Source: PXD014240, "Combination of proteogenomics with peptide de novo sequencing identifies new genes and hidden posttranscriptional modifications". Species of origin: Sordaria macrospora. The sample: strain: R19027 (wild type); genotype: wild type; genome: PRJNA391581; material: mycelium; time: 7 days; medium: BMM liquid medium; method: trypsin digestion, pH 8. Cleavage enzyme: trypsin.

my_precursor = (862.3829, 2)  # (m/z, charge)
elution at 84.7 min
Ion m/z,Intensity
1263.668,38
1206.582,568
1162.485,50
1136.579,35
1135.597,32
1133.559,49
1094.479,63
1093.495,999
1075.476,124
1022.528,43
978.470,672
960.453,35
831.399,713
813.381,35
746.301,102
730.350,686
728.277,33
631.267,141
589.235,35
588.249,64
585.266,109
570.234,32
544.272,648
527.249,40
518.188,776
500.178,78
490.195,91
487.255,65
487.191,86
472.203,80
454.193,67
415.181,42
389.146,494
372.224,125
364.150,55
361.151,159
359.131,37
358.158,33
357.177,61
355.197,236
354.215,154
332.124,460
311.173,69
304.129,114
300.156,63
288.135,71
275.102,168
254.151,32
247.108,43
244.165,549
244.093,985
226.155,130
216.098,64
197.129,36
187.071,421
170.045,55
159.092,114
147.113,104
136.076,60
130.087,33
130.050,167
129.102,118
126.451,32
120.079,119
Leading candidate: [Gln->pyro-Glu]-QYGGELDFTWGDQPK
ID confidence: very strong
Also possible: none in contention
Modified residues: cyclisation to pyroglutamate on the N-terminus | Elemental formula: C79H106N18O26 | Theoretical neutral mass: 1722.7526 Da | Precursor error: -0.8 ppm | Share of listed intensity explained: 91% | Bond coverage: 13 of 14 | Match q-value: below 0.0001 | Protein match: CRAL-TRIO domain-containing protein (SMACR_03012, A0A8S8ZM19) | Precursor neutral mass: 1722.751 Da
Interpreted peaks: 1093.495 (y9) | 244.093 (int(DQ)) | 518.188 (b5) | 831.399 (y7) | 730.350 (y6) | 978.470 (y8) | 544.272 (y5) | 1206.582 (y10) | 244.165 (y2) | 389.146 (b4) | 332.124 (b3) | 187.071 (int(GE)) | 355.197 (y3-NH3) | 275.102 (b2) | 361.151 (a4) | 354.215 (y3-H2O) | 631.267 (b6) | 226.155 (y2-H2O) | 372.224 (y3) | 1075.476 (y9-H2O) | 120.079 (Imm-F) | 129.102 (y1-H2O) | 304.129 (a3) | 159.092 (Imm-W) | 147.113 (y1) | 746.301 (b7) | 490.195 (a5) | 487.191 (int(WGDQ)) | 500.178 (b5-H2O) | 288.135 (int(TW)) | 487.255 (y4) | 216.098 (int(DQ-CO)) | 300.156 (int(GEL)) | 357.177 (int(GGEL)) | 136.076 (Imm-Y) | 364.150 (int(DFT)) | 1162.485 (b10-H2O) | 247.108 (a2) | 415.181 (int(GELD)) | 527.249 (y5-NH3) | 813.381 (y7-H2O) | 960.453 (y8-H2O) | 358.158 (int(ELD)) | 130.087 (y1-NH3)